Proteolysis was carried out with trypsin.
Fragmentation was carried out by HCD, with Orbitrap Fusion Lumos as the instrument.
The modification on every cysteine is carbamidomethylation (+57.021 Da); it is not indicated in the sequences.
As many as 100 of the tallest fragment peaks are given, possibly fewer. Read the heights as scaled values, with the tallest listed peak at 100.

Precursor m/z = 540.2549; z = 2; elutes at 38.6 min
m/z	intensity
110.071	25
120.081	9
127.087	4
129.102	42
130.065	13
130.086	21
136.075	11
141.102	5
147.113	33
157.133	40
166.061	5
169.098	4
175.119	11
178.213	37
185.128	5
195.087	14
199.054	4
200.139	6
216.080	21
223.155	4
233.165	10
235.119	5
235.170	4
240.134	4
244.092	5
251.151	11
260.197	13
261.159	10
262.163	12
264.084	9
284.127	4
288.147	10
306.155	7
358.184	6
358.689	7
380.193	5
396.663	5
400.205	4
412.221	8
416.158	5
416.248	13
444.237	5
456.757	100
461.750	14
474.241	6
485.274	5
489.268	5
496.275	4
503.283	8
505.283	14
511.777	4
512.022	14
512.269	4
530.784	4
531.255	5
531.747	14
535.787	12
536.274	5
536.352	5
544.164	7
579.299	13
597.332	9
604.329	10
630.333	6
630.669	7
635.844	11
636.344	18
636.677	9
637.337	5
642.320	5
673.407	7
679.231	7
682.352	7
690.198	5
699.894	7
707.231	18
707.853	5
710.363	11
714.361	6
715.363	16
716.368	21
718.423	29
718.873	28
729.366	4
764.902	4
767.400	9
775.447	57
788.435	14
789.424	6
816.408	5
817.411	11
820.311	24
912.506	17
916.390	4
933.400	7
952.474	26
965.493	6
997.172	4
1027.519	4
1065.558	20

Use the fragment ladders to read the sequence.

The 2+ precursor ion, m/z 540.2549, has neutral mass 1078.495 Da.

Starting from water plus a proton (19.018), the y series reads from the C-terminus:
y1 147.113: +128.095 = K
y2 260.197: +113.084 = L/I
y4 536.352: +276.155 = a gap that fits L/I + Y (order open)
y5 673.407: +137.055 = H
y6 788.435: +115.028 = D
Spacing between the final y ion and MH+: 291.07 = a gap that fits C(+57.02) + M (order open)

b series, N-terminal residue first, counted from a proton (1.007):
b ion 544.164: +543.157 = a gap, left open
b ion 707.231: +163.067 = Y
b ion 820.311: +113.080 = L/I
b ion 933.400: +113.089 = L/I
Gap from the last b ion to MH+ - H2O: 128.09 = K

Reading, N- to C-terminus: [291.07 Da]DHYLLK (unresolved stretches are given as masses). L is written for L/I.

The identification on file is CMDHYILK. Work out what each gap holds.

291.07 Da is C(+57.02)M, whose residues add up to 291.071.
The peptide's calculated mass is 1078.494 Da.

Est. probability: 0.99
Labelled peaks:
147.113	y1 +K
260.197	y2 +L
536.352	y4 +YI
673.407	y5 +H
788.435	y6 +D
544.164	b4
707.231	b5 +Y
820.311	b6 +I
933.400	b7 +L
129.102	y1-H2O
130.086	y1-NH3
264.084	a2
679.231	a5
531.255	precursor-H2O²⁺
531.747	precursor-NH3²⁺
110.071	immonium H
136.075	immonium Y
Looks chimeric with: AINEKLGQYTSPTAK (3+, m/z 540.96): b2 185.128, y5 503.283, y6 604.329, y7 767.400, y9 952.474, y10 1065.558